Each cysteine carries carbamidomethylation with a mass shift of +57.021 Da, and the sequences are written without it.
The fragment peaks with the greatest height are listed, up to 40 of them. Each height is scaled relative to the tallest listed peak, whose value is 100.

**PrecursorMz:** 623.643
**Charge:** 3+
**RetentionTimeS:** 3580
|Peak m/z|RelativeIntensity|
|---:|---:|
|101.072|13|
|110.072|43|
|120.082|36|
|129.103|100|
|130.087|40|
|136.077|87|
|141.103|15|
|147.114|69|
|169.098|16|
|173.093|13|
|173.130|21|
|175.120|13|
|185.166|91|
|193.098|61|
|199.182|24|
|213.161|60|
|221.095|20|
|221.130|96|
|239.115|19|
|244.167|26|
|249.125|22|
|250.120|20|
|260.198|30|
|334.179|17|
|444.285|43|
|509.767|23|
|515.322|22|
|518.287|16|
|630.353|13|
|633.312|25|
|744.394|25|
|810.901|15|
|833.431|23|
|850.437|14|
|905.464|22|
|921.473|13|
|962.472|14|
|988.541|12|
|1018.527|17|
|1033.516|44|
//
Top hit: TFTHDSFKDDSSAGLLK, probable
Elemental formula: C82H125N21O29; Calculated mass: 1867.8952 Da; Explained intensity: 36%; Bond coverage: 4 of 16; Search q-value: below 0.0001; Taxon: Candida albicans; Precursor neutral mass: 1867.907 Da
Matched peaks: 110.072 -> immonium H; 120.082 -> immonium F; 129.103 -> y1-H2O; 130.087 -> y1-NH3; 147.114 -> y1; 221.130 -> a2; 249.125 -> b2; 260.198 -> y2; 810.901 -> y15++; 905.464 -> y9

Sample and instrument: The sample was prepared from Candida albicans. Sample conditions: material: isolated mitochondria; extract: FASP trypsin digest. Digestion: trypsin. Mass spectrometer: LTQ Orbitrap Elite. Fragmentation method: HCD.